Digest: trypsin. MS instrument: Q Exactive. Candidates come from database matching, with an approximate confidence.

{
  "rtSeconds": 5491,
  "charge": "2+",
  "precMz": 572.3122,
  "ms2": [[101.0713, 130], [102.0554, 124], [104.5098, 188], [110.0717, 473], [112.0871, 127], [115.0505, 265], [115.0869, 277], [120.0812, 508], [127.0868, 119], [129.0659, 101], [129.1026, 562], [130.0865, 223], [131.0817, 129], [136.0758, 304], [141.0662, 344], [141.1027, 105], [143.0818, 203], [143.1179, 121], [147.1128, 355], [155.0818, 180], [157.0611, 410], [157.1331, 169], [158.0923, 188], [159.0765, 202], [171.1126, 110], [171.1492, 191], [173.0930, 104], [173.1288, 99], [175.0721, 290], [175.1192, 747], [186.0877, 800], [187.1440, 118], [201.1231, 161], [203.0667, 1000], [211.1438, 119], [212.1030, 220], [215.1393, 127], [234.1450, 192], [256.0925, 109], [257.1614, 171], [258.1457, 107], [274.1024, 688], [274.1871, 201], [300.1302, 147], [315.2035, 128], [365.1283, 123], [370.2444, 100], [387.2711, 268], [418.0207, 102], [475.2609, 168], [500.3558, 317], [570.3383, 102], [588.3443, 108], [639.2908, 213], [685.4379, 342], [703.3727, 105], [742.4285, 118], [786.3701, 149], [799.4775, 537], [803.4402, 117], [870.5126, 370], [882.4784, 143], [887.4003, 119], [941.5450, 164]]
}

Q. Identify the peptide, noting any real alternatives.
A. SDAANNALLVR
Assignment confidence: 0.99
Other possibilities: none

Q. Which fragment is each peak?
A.
175.1192	y1
274.1871	y2
387.2711	y3
500.3558	y4
685.4379	y6
799.4775	y7
870.5126	y8
941.5450	y9
203.0667	b2
274.1024	b3
158.0923	y1-NH3
257.1614	y2-NH3
370.2444	y3-NH3
256.0925	b3-H2O
175.0721	a2
300.1302	int. ANN
112.0871	Imm-R-NH3

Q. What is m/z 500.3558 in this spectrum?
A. Peak m/z 500.3558 -> y4: the last 4 residues (LLVR), charge 1+.